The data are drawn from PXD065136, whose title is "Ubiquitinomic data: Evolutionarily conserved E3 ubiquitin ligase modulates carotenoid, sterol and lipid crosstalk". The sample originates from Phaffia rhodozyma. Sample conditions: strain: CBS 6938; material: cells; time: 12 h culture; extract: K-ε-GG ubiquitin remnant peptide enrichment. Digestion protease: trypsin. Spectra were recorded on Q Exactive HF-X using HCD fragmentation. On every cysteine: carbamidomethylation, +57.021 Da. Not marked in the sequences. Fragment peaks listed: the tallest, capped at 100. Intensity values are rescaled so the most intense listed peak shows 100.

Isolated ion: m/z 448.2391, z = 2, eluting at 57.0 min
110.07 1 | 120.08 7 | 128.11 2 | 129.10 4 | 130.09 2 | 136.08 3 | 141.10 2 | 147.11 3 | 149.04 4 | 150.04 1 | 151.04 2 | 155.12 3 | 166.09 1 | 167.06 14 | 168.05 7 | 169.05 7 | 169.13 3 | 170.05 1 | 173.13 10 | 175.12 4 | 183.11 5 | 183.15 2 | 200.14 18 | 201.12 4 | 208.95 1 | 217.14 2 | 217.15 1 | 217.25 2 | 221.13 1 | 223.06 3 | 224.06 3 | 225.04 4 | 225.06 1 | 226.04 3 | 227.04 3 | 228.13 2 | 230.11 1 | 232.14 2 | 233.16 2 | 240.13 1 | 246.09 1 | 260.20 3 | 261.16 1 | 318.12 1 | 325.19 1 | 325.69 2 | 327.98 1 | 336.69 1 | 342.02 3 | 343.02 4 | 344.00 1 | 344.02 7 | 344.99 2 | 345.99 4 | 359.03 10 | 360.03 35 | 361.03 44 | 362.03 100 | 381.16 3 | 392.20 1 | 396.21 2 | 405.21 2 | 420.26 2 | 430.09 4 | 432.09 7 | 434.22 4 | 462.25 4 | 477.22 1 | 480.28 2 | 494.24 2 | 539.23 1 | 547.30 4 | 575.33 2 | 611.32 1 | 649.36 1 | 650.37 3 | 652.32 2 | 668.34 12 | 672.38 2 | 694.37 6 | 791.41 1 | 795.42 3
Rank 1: NIGMGYLK - 90%
Modified residues: none
Theoretical neutral mass: 894.4633 Da
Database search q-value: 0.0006
Organism: Phaffia rhodozyma
Residues the ladder does not order: N1-I2, G5-Y6
Fragment ions: 129.10 -> y1-H2O+, 130.09 -> y1-NH3+, 136.08 -> Y immonium, 147.11 -> y1+, 200.14 -> a2+, 228.13 -> b2+, 260.20 -> y2+, 480.28 -> y4+, 611.32 -> y5+, 668.34 -> y6+